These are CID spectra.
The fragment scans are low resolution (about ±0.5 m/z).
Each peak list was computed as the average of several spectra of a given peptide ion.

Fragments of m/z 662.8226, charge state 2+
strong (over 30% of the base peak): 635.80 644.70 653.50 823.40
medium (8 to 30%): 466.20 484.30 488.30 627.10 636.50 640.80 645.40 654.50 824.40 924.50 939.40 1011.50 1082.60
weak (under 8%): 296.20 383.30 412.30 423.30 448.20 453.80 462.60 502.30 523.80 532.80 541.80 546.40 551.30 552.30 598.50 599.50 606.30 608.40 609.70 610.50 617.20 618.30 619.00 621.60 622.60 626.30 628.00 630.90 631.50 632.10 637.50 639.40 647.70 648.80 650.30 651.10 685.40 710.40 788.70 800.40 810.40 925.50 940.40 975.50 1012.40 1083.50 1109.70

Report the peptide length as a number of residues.
It contains 12 residues.

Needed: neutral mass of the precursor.
With 1.00728 as the proton mass, (m/z − 1.00728) × 2 = 1323.631 Da.

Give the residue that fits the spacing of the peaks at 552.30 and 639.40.
Difference 87.10, in line with serine (S) (residue mass 87.03).

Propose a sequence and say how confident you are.
ELASTPSSEFTR
Estimated probability: 99%
Other candidates: -

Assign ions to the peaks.
296.20  b3-H2O
383.30  b4-H2O
423.30  y3
484.30  b5-H2O
502.30  b5
541.80  y10²⁺
552.30  y4
639.40  y5
653.50  precursor-H2O²⁺
823.40  y7
824.40  y7 iso1
924.50  y8
925.50  y8 iso1
1011.50  y9
1012.40  y9 iso1
1082.60  y10
1083.50  y10 iso1

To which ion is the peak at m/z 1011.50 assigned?
The peak at m/z 1011.50 is the ion y9, which here means the last 9 residues (STPSSEFTR), charge 1+.

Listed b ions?
b5.

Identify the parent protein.
AP-3 complex subunit beta (apl6, O13939), residues 552 to 563.

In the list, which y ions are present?
y3, y4, y5, y7, y8, y9 and y10.